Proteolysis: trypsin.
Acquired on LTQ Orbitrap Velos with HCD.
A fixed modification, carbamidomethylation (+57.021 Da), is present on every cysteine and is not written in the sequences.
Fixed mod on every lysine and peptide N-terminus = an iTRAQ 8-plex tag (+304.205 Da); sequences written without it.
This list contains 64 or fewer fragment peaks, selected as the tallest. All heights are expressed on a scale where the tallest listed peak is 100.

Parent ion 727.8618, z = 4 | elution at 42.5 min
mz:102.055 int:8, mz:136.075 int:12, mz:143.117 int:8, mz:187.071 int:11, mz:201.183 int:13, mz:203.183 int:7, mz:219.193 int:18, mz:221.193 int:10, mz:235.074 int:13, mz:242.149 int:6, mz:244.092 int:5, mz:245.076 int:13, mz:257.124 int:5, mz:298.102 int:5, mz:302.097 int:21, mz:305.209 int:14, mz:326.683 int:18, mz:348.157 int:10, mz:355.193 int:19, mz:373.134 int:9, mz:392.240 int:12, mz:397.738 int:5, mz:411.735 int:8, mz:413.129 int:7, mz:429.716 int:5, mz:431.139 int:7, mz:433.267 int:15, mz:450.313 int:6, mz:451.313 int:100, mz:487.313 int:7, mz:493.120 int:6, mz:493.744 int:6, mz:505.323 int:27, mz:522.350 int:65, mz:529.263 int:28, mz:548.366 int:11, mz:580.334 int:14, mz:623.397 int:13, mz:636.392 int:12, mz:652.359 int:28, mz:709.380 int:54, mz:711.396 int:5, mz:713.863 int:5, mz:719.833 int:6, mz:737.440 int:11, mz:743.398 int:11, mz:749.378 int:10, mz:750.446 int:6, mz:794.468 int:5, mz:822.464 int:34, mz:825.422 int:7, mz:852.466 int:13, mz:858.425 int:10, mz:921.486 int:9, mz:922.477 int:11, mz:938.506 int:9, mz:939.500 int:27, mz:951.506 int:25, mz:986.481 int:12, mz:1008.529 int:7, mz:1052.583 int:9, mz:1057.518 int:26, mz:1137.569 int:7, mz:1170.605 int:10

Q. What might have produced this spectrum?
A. SIM[+15.9949]GLEGEDEGAISM[+15.9949]LSDNTAK (high, 99%)

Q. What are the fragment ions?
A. 102.055 (Imm-E) | 187.071 (internal-EG) | 235.074 (internal-SM[+15.9949]) | 242.149 (internal-GAI) | 245.076 (internal-ED) | 302.097 (internal-GED) | 305.209 (whole tag) | 348.157 (internal-ISM[+15.9949]) | 373.134 (internal-DEGA) | 392.240 (b1) | 431.139 (internal-EGED) | 451.313 (y1) | 487.313 (b2-H2O) | 505.323 (b2) | 522.350 (y2) | 623.397 (y3) | 652.359 (b3) | 709.380 (b4) | 737.440 (y4) | 794.468 (a5) | 822.464 (b5) | 852.466 (y5) | 921.486 (y6-H2O) | 922.477 (y6-NH3) | 939.500 (y6) | 951.506 (b6) | 1008.529 (b7) | 1052.583 (y7) | 1137.569 (b8)